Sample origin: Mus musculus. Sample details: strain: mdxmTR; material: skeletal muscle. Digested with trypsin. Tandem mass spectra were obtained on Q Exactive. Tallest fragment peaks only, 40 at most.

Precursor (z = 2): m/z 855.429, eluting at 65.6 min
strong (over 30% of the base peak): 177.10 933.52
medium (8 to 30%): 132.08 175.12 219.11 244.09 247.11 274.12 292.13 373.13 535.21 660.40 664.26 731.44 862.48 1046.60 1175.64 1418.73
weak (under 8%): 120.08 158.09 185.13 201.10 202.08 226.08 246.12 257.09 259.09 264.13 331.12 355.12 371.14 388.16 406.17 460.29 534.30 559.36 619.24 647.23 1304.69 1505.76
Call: [+57.0215]-FSNEEIAMATVTALR
Confidence: 80%
Alternative assignments: anything else - 20%
Precursor neutral mass: 1708.843 Da
Annotated peaks: {"y1+": 175.12, "y4+": 460.29, "y5+": 559.36, "y6+": 660.40, "y7+": 731.44, "y8+": 862.48, "y9+": 933.52, "y10+": 1046.60, "y11+": 1175.64, "y12+": 1304.69, "y13+": 1418.73, "y14+": 1505.76, "b2+": 292.13, "b3+": 406.17, "b4+": 535.21, "b5+": 664.26, "y1-NH3+": 158.09, "b2-H2O+": 274.12, "b3-H2O+": 388.16, "b5-NH3+": 647.23, "a1+": 177.10, "a2+": 264.13, "int(IA)": 185.13, "int(SN)": 202.08, "int(NE-H2O)": 226.08, "int(NE)": 244.09, "int(EE)": 259.09, "int(SNE)": 331.12, "int(NEE-H2O)": 355.12, "int(NEE)": 373.13, "Imm-F": 120.08}